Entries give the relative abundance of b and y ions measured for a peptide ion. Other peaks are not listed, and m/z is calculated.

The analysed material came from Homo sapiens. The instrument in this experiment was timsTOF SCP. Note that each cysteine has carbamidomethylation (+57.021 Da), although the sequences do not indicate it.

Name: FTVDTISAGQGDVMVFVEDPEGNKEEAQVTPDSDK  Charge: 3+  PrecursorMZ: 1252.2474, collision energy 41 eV
564.266  999 [b5]
1460.686  999 [y13]
1020.500  731 [b10]
677.350  682 [b6]
835.420  597 [b8]
561.251  292 [y5]
1460.661  134 [y27++]
1646.750  110 [y15]

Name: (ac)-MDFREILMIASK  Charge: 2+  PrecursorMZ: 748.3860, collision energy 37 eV
418.266  999 [y4]
305.182  793 [y3]
1191.590  774 [b9]
834.381  705 [b6]
1262.627  705 [b10]
1078.506  627 [b8]
1207.687  617 [y10]
549.307  539 [y5]
947.466  529 [b7]
662.391  431 [y6]
721.297  392 [b5]
1349.659  196 [b11]

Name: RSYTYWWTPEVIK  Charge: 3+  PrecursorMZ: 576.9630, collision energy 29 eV
735.346  999 [b11++]
685.812  842 [b10++]
260.197  402 [y2]
671.315  340 [b5]
791.888  340 [b12++]
621.291  272 [b9++]
359.265  260 [y3]
488.308  245 [y4]
786.890  225 [y12++]

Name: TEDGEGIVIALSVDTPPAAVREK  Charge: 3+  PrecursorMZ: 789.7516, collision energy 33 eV
434.256  999 [y8++]
801.362  879 [b8]
983.054  719 [y19++]
918.533  480 [y18++]
589.210  466 [b6]
833.480  446 [y16++]
867.505  366 [y8]
346.124  326 [b3]
770.452  200 [y7]

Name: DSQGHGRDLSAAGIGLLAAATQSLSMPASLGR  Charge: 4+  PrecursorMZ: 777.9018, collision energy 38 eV
600.346  999 [y6]
711.840  642 [b15++]
824.924  548 [b17++]
731.387  494 [y7]
818.419  494 [y8]
768.382  411 [b16++]
432.257  408 [y4]
895.961  394 [b19++]
503.294  388 [y5]
853.355  371 [b8]
483.723  368 [b9++]
1252.567  365 [b13]
931.503  360 [y9]
626.787  357 [b13++]
683.329  354 [b14++]
527.239  328 [b10++]
982.003  320 [b21++]
366.197  317 [y7++]
300.677  305 [y6++]
860.442  288 [b18++]
1146.594  263 [y11]
582.227  260 [b6]
598.276  243 [b12++]
1018.535  240 [y10]
931.479  237 [b20++]
1089.549  237 [b23++]
562.758  223 [b11++]
345.224  194 [y3]
388.146  183 [b4]
525.205  183 [b5]
695.361  157 [y14++]
1247.641  157 [y12]
738.328  146 [b7]
1318.678  143 [y13]
1124.508  86 [b11]